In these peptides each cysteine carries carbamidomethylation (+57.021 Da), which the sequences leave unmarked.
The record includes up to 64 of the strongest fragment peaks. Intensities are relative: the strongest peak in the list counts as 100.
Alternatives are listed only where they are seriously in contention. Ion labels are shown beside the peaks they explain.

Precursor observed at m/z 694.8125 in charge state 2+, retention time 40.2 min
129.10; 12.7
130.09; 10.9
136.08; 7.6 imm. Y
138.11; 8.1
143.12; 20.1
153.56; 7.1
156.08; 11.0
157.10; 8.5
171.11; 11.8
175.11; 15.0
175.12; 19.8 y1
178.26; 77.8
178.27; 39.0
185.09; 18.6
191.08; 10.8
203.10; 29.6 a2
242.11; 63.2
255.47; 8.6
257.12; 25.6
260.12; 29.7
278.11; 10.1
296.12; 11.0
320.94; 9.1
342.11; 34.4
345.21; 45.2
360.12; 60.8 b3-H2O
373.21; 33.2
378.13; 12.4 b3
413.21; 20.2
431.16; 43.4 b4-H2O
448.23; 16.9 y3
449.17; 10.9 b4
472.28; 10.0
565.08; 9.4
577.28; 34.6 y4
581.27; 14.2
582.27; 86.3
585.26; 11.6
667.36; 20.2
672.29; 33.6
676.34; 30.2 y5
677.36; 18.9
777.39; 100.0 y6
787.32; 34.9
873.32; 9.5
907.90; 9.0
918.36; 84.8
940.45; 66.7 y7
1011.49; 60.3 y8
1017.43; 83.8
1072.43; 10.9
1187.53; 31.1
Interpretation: ETM(+15.99)AYTVECLR
Estimated confidence: 0.99
Molecular formula: C57H93N15O21S2; Monoisotopic mass: 1387.6112 Da; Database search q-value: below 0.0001; Protein: Cytochrome b-c1 complex subunit 2, mitochondrial (UQCRC2, A0A096NHA5); Protein positions: 117-127; Residues the ladder does not order: E1-M3, C9-L10

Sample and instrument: The proteins had been digested by trypsin. MS2 spectra: HCD, acquired on Orbitrap Fusion Lumos.